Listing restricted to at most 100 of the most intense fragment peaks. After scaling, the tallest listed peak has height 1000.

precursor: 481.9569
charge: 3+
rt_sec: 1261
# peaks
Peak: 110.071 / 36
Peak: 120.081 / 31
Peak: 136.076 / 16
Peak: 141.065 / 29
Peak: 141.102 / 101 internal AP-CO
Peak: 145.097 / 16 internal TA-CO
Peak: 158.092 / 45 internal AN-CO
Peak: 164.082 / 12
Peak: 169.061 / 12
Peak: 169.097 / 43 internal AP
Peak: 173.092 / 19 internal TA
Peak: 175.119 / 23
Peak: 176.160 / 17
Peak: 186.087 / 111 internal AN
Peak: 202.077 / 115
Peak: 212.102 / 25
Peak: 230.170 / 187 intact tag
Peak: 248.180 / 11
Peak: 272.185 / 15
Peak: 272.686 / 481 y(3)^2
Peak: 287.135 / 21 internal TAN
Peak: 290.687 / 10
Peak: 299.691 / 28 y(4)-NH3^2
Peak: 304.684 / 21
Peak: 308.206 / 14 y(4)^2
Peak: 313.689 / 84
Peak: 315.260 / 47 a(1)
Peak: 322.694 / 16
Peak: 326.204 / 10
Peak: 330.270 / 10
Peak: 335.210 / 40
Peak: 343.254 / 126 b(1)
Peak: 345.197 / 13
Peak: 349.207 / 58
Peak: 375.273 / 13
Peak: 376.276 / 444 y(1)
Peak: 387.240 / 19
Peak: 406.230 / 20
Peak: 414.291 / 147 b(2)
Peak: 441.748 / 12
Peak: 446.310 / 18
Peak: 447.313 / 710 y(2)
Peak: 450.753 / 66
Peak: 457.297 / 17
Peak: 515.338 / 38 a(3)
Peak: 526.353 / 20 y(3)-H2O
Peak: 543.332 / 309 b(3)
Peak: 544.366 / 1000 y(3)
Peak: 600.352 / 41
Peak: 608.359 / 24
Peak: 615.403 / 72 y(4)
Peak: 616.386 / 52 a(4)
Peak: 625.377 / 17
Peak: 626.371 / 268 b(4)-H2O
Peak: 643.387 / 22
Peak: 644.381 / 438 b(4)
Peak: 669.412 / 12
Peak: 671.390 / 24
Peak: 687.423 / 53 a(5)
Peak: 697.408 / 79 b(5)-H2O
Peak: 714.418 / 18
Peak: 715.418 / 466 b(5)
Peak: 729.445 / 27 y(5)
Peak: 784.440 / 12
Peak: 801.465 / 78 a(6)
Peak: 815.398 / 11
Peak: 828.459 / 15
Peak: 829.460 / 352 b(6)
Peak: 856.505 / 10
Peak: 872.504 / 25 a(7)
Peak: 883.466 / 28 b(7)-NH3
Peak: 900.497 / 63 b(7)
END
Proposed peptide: [TMT6plex]-IAETANAPAK[TMT6plex]
Confidence: 99%
Not ruled out: none close
PTMs: a TMT 6/10/11-plex tag on the N-terminus and a TMT 6/10/11-plex tag on K10
Theoretical neutral mass: 1442.8499 Da
Mass error: -0.7 ppm
Matched intensity: 86%
Cleavage: one end was not made by the enzyme

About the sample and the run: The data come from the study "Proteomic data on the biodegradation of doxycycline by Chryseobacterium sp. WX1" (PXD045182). Taxon: Chryseobacterium sp. P567. The sample: strain: WX1; material: cells; time: 24 h; medium: doxycycline degradation medium. Protease: trypsin. Instrument: Orbitrap Exploris 480, HCD.